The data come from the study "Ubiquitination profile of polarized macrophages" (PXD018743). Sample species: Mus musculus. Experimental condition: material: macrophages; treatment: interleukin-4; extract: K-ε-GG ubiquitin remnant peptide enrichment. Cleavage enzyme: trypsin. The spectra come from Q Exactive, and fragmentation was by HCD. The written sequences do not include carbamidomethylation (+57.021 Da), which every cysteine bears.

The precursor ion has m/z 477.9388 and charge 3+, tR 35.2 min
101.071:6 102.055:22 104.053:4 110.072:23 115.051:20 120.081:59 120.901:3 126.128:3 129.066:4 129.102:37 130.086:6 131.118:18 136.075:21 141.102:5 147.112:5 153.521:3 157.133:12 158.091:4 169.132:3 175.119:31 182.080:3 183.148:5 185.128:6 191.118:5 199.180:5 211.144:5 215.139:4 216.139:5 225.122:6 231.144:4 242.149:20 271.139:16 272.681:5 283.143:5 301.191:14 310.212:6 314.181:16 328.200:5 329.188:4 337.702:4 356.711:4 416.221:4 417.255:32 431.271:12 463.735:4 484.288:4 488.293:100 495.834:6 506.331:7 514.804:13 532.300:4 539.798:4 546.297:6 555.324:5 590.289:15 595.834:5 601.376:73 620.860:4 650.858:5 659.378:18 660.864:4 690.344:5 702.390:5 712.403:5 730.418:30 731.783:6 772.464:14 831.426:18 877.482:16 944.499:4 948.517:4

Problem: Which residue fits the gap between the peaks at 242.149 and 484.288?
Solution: Subtraction gives 242.139, which matches the residue mass of lysine (K) with a diglycine remnant of ubiquitin (242.138).

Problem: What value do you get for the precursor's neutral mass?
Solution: Taking the proton mass 1.00728 off the m/z and then multiplying by 3 gives 1430.795 Da.

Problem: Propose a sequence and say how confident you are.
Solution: LQK[GG]AFEIAK[GG]R
Confidence: strong

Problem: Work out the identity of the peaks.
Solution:
m/z 101.071: Imm-Q
m/z 102.055: Imm-E
m/z 120.081: Imm-F
m/z 157.133: internal IA-CO
m/z 158.091: y1-NH3
m/z 175.119: y1
m/z 185.128: internal IA
m/z 225.122: b2-NH3
m/z 242.149: b2
m/z 301.191: y4²⁺
m/z 314.181: internal K[GG]A
m/z 356.711: y5-H2O²⁺
m/z 416.221: b6²⁺
m/z 417.255: y2
m/z 484.288: b3
m/z 488.293: y3
m/z 555.324: b4
m/z 590.289: internal K[GG]AFE
m/z 595.834: y8²⁺
m/z 601.376: y4
m/z 650.858: y9-H2O²⁺
m/z 702.390: b5
m/z 712.403: y5-H2O
m/z 730.418: y5
m/z 831.426: b6
m/z 877.482: y6
m/z 948.517: y7

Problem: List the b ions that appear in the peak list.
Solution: b2, b3, b4, b5 and b6.

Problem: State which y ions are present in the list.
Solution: y1, y2, y3, y4, y5, y6, y7 and y8.